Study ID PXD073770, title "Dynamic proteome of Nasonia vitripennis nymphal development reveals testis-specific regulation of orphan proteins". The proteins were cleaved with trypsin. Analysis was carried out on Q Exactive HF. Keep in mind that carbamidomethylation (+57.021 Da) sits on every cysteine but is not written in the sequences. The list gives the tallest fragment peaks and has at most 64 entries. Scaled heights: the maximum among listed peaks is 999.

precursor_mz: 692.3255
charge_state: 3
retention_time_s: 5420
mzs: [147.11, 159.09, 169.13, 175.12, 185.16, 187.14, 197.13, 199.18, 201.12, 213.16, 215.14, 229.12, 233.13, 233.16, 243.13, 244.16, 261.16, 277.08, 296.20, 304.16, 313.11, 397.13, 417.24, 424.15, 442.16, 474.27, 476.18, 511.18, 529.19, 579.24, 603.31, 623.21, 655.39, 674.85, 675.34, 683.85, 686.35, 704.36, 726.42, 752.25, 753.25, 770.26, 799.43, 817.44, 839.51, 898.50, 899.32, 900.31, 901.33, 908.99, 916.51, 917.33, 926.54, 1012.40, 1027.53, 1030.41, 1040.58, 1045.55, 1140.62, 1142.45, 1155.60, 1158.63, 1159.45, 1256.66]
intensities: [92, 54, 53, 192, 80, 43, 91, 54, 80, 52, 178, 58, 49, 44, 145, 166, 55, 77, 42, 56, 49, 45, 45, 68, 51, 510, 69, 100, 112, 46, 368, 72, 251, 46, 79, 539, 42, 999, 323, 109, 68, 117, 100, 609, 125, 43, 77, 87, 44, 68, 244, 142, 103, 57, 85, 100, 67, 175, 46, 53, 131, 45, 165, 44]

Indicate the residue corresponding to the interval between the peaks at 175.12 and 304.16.
The gap amounts to 129.04; the matching residue is glutamate (E) at residue mass 129.04.

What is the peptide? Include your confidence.
ESNYM[Oxidation]EFLEVLTEGLER
Conf.: high
Also possible: none close

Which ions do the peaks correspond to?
[(175.12, "y1"), (185.16, "int VL-CO"), (187.14, "int LT-CO"), (197.13, "int LT-H2O"), (201.12, "int EV-CO"), (213.16, "int VL"), (215.14, "int LT"), (229.12, "int EV"), (233.16, "int FL-CO"), (243.13, "int LE"), (261.16, "int FL"), (277.08, "int M[Oxidation]E"), (304.16, "y2"), (313.11, "b3-H2O"), (417.24, "y3"), (474.27, "y4"), (476.18, "b4-H2O"), (603.31, "y5"), (623.21, "b5-H2O"), (686.35, "y6-H2O"), (704.36, "y6"), (752.25, "b6-H2O"), (753.25, "b6-NH3"), (770.26, "b6"), (799.43, "y7-H2O"), (817.44, "y7"), (898.50, "y8-H2O"), (899.32, "b7-H2O"), (900.31, "b7-NH3"), (916.51, "y8"), (917.33, "b7"), (1012.40, "b8-H2O"), (1027.53, "y9-H2O"), (1030.41, "b8"), (1045.55, "y9"), (1140.62, "y10-H2O"), (1158.63, "y10"), (1159.45, "b9")]

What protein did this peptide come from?
Solute carrier family 12 member 6 (A0A7M7ITQ9), residues 1154 to 1170; it is shared, with other genes numbering 5.

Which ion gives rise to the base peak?
That peak, m/z 704.36, is y6: the last 6 residues (TEGLER), charge 1+.